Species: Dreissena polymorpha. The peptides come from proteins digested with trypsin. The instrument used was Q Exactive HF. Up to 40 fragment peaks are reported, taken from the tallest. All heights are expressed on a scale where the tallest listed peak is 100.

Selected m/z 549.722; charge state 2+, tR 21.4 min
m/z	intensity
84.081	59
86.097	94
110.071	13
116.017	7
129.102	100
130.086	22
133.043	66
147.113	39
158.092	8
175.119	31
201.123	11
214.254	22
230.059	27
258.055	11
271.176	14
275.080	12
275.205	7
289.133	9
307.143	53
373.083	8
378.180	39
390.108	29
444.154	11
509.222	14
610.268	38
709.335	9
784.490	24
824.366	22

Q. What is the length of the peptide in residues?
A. A total of 9 residues.

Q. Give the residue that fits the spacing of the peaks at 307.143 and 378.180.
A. Measured gap 71.037 versus residue mass 71.037: a match to alanine (A).

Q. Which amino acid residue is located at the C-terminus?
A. K (lysine).

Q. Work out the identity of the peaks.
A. 129.10 = y1-H2O | 133.04 = a1 | 84.08 = immonium K-NH3 | 307.14 = y2 | 378.18 = y3 | 147.11 = y1 | 610.27 = y5 | 390.11 = b3 | 824.37 = y7 | 130.09 = y1-NH3 | 509.22 = y4 | 275.08 = b2 | 201.12 = internal VT | 258.06 = b2-NH3 | 289.13 = y2-H2O | 709.34 = y6 | 373.08 = b3-NH3

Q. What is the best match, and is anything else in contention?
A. C[Carbamidomethyl]NDVTMAC[Carbamidomethyl]K - near certain

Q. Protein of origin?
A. Uncharacterized protein (DPMN_152533, A0A9D4FJQ2), residues 173 to 181; number of other genes with the same peptide: 2.

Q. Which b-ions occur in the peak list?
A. b2 and b3.

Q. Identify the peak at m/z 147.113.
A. m/z 147.113: y1, the last residue (K), charge 1+.

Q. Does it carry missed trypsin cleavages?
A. None present.